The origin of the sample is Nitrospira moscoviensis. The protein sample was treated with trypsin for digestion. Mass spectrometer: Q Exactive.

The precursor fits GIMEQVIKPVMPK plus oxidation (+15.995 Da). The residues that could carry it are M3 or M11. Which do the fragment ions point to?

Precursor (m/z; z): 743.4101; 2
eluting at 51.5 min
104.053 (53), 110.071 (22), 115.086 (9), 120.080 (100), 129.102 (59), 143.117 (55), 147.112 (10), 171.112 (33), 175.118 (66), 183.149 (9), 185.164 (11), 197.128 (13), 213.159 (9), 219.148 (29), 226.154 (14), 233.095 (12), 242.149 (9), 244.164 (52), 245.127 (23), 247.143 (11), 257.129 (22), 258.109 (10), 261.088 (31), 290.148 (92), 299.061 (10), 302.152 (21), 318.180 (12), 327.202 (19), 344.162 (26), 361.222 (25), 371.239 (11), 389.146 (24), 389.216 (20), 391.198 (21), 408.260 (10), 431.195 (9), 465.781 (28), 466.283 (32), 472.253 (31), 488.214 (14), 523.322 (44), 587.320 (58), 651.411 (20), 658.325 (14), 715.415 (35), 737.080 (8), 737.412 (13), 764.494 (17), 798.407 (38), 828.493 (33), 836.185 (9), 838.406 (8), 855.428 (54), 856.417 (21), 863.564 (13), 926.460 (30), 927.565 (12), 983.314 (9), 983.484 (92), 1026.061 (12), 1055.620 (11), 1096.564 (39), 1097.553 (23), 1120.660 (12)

Modification site M11, peptide GIMEQVIKPVM[+15.9949]PK. Placement on M11 fits y5 at 587.320, y6 at 715.415 and y7 at 828.493; placement on M3 does not.

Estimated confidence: confident, 99%
Explained peaks: {"104.05": "M immonium", "129.10": "y1-H2O", "143.12": "a2", "147.11": "y1", "171.11": "b2", "226.15": "y2-H2O", "244.16": "y2", "302.15": "b3", "327.20": "y3-CH4SO", "344.16": "int. PVM[+15.9949]", "389.15": "int. MEQ", "391.20": "y3", "431.20": "b4", "488.21": "int. MEQV", "523.32": "y5-CH4SO", "587.32": "y5", "651.41": "y6-CH4SO", "658.33": "b6", "715.42": "y6", "828.49": "y7", "863.56": "y8-CH4SO", "927.57": "y8", "1055.62": "y9", "1120.66": "y10-CH4SO"}
Further peaks fit a co-eluting peptide: AAFVLGAGPQTPAER (2+), giving y1 175.12, b3 290.15, b4 389.22, y4 472.25, y7 798.41, y8 855.43, y9 926.46, y10 983.48, y11 1096.56